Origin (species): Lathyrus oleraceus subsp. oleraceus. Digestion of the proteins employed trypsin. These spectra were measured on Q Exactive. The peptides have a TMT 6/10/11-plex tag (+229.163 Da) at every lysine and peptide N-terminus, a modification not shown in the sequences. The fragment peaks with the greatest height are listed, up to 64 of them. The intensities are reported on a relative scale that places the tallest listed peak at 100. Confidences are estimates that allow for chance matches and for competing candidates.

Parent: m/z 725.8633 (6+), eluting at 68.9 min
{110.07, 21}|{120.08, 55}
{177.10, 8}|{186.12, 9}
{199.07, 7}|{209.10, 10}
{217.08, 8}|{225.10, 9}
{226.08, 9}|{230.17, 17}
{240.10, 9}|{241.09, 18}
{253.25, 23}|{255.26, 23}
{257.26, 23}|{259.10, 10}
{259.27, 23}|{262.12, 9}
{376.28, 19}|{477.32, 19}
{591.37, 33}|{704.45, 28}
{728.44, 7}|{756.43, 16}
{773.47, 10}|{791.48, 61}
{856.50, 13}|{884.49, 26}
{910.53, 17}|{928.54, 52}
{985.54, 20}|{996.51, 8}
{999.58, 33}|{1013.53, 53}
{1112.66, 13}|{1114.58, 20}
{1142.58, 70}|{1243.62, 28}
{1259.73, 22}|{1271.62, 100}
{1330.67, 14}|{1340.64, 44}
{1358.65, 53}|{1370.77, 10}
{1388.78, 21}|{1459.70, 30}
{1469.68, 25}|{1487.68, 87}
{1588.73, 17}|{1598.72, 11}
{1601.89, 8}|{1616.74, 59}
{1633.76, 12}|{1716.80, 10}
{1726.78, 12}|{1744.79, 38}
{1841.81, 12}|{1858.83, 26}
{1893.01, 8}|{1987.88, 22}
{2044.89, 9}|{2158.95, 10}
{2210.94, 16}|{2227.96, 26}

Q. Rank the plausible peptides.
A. RGGQQQEEESEEQNEGNSVLSGFNVEFLAHSLNTK
Est. probability: 0.99
Next best: none close

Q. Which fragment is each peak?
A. 376.28 y1, 477.32 y2, 591.37 y3, 704.45 y4, 791.48 y5, 928.54 y6, 999.58 y7, 1112.66 y8, 1259.73 y9, 1388.78 y10, 1601.89 y12, 1893.01 y15, 756.43 b5, 884.49 b6, 1013.53 b7, 1142.58 b8, 1271.62 b9, 1358.65 b10, 1487.68 b11, 1616.74 b12, 1744.79 b13, 1858.83 b14, 1987.88 b15, 2044.89 b16, 2158.95 b17, 773.47 y5-H2O, 910.53 y6-H2O, 1370.77 y10-H2O, 996.51 b7-NH3, 1340.64 b10-H2O, 1469.68 b11-H2O, 1598.72 b12-H2O, 1726.78 b13-H2O, 1841.81 b14-NH3, 2227.96 b18-H2O, 728.44 a5, 856.50 a6, 985.54 a7, 1114.58 a8, 1243.62 a9, 1459.70 a11, 1588.73 a12, 1716.80 a13, 199.07 ES-H2O internal, 209.10 AH internal, 217.08 ES internal, 225.10 HS internal, 259.10 GNS internal, 262.12 FN internal, 110.07 immonium H, 120.08 immonium F, 230.17 tag ion